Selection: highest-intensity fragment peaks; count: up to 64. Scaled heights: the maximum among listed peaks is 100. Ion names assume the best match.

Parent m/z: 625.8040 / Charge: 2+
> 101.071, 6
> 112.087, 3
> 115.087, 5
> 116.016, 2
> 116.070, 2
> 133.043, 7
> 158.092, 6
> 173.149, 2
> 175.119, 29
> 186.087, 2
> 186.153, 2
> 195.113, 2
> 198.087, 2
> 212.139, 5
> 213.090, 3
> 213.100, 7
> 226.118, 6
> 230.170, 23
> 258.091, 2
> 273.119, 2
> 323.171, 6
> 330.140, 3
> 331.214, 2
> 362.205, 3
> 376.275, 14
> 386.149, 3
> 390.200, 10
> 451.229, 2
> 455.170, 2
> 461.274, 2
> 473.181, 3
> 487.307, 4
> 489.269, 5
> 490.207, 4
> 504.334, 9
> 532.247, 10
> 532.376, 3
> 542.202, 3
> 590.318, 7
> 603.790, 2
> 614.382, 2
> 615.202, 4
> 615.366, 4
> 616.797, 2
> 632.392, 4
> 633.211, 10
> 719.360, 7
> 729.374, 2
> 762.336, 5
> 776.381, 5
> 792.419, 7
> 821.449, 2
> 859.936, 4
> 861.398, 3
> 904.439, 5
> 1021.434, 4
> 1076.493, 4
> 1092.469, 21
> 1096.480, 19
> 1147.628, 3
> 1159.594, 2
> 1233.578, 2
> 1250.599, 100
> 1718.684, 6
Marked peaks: y1+ = 175.119 | y5+ = 532.247 | y7+ = 762.336 | y8+ = 861.398 | b1+ = 390.200 | b2+ = 489.269 | b3+ = 590.318 | b4+ = 719.360 | b5+ = 776.381 | b6+ = 904.439 | b8+ = 1076.493 | y1-NH3+ = 158.092 | y2-NH3+ = 273.119 | y3-NH3+ = 330.140 | a1+ = 362.205 | a2+ = 461.274 | parent-H2O++ = 616.797 | parent+ = 1250.599 | immonium Q = 101.071 | immonium R-NH3 = 112.087 | immonium C(cam) = 133.043 | cleaved tag = 230.170
Leading candidate: [TMT6plex]-C[Carbamidomethyl]VTEGQGDR
Certainty: very strong, 99%
Could also be: none found
PTMs: a TMT 6/10/11-plex tag on the N-terminus and carbamidomethylation on C1; Theoretical neutral mass: 1249.5924 Da; Precursor error: +0.8 ppm; Bonds covered: 7 of 8; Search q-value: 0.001; Residues whose order the peaks leave open: G7-D8

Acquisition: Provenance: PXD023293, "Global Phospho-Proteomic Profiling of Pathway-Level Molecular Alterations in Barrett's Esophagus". organism=Homo sapiens. Peptides were produced with trypsin as the protease. MS instrument: Q Exactive HF-X. Fragment m/z values are singly charged equivalents where a charge could be assigned, and as recorded otherwise.